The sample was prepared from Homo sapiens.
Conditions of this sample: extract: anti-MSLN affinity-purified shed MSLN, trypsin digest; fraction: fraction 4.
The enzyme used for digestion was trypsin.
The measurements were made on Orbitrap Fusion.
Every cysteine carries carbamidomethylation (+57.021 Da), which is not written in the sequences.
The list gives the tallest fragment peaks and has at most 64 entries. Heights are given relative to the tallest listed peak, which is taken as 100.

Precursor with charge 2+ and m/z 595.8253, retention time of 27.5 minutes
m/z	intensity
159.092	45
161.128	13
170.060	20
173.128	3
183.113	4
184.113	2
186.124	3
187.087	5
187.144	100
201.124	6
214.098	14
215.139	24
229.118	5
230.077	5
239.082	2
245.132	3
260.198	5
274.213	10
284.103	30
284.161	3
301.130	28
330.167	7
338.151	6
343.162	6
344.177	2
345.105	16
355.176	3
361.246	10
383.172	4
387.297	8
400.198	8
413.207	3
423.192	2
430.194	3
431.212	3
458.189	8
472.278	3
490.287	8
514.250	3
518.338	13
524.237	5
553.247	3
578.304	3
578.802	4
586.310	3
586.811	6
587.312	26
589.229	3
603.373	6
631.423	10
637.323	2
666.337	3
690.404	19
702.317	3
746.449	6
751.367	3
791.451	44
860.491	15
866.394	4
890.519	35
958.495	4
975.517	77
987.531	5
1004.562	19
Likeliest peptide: WNVTSLETLK (99%)
Mods: none | Calculated monoisotopic mass: 1189.6343 Da | Error: +1.5 ppm | Bonds covered: 8 of 9 | Protein: Mesothelin (MSLN, Q13421) | Protein's organism: Homo sapiens | Precursor neutral mass: 1189.636 Da
Ion assignments:
immonium W: 159.09
y2: 260.20
b2-NH3: 284.10
b2: 301.13
SLE internal: 330.17
y3: 361.25
b3-NH3: 383.17
b3: 400.20
TSLE internal: 431.21
y4-H2O: 472.28
y4: 490.29
precursor-NH3 2+: 587.31
y5: 603.37
y6: 690.40
y7: 791.45
y8: 890.52
y9-NH3: 987.53
y9: 1004.56